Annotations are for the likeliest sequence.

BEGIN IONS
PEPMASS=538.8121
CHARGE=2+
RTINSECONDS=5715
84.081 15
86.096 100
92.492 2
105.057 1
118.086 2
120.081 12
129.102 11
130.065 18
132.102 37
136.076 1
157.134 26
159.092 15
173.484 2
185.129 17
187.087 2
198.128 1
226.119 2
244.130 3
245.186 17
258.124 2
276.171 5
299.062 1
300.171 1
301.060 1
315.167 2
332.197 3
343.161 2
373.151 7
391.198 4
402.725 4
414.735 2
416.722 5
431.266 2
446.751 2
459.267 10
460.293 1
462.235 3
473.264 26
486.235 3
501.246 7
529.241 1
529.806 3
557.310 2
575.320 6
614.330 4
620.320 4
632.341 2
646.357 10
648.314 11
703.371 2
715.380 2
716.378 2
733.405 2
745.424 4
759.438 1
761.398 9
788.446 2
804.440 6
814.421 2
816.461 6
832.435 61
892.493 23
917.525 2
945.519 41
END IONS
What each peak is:
  132.102 y1
  245.186 y2
  431.266 y3
  745.424 y6
  892.493 y7
  446.751 y7^2
  185.129 b2
  332.197 b3
  460.293 b4
  575.320 b5
  646.357 b6
  832.435 b7
  416.722 b7^2
  945.519 b8
  473.264 b8^2
  557.310 b5-18
  315.167 b6-17^2
  814.421 b7-18
  157.134 a2
  804.440 a7
  917.525 a8
  529.806 parent-18^2
  244.130 int. KD
  258.124 int. AW
  276.171 int. FK
  300.171 int. WL
  373.151 int. DAW
  391.198 int. FKD
  462.235 int. FKDA
  486.235 int. DAWL
  501.246 int. KDAW
  84.081 immonium K-17
  86.096 immonium L/I
  120.081 immonium F
  159.092 immonium W
Best candidate: ALFKDAWLL
Reliability: 99%
Calculated mass: 1075.6066 Da
Mass error: +2.8 ppm
Intensity explained: 81%
Cleavages seen: 7 of 8
Protein: F-box only protein 42 (FBXO42, Q6P3S6)
Protein positions: 307-315
Species: Homo sapiens
Precursor neutral mass: 1075.610 Da
Residues the ladder does not order: A1-L2

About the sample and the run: Taxon: Homo sapiens. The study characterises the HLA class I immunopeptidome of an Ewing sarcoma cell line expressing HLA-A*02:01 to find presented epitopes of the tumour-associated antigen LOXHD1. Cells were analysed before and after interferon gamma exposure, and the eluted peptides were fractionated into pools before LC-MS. Experimental condition: run type: fraction series; strain: SK-N-MC expressing HLA-A*02:01; material: cells; health: Ewing sarcoma; treatment: interferon gamma; dose: 100 IU/mL; time: 24 h; extract: HLA class I peptides (bb7.2 immunoprecipitation); fraction: 3. The peptides were not produced by a protease digestion step. Run on Orbitrap Fusion, fragmented with HCD.